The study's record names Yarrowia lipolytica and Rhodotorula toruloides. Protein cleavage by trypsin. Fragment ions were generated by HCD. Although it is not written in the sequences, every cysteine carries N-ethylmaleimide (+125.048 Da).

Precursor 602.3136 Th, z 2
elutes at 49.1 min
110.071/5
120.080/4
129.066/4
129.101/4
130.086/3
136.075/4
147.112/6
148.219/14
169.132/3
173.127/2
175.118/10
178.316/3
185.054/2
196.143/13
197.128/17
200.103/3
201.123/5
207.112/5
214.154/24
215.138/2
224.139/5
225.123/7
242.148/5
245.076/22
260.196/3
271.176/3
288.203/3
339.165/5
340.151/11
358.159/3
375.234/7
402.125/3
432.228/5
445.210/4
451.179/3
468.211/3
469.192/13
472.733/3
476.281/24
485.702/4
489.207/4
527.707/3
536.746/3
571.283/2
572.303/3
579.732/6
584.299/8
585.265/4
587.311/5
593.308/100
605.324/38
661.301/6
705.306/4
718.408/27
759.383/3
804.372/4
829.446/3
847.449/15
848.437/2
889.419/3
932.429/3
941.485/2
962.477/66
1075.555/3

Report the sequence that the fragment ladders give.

Precursor: m/z 602.3136; charge: 2+; neutral mass: 1202.613 Da.

y series, read from the C-terminus, beginning at water plus a proton (19.018):
y1 175.118: +156.100 = R
y2 288.203: +113.085 = L/I
y3 375.234: +87.031 = S
y4 476.281: +101.047 = T
y5 605.324: +129.043 = E
y6 718.408: +113.084 = L/I
y7 847.449: +129.041 = E
y8 962.477: +115.028 = D
y9 1075.555: +113.078 = L/I
Step from the final y ion to the whole peptide (MH+): 128.06 = Q

Peptide: QIDELETSLR | calculated mass: 1202.614 Da. These steps cannot tell L from I.

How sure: 0.99
Ion assignments:
593.308 → precursor-H2O^2
962.477 → y8
605.324 → y5
718.408 → y6
214.154 → a2
476.281 → y4
245.076 → internal-DE
847.449 → y7
469.192 → b4-NH3
340.151 → b3-NH3
175.118 → y1
375.234 → y3
225.123 → b2-NH3
587.311 → y5-H2O
224.139 → b2-H2O
339.165 → b3-H2O
201.123 → internal-SL
242.148 → b2
1075.555 → y9
468.211 → b4-H2O
358.159 → internal-IDE
829.446 → y7-H2O
472.733 → y8-H2O^2
271.176 → y2-NH3
288.203 → y2
173.127 → internal-SL-CO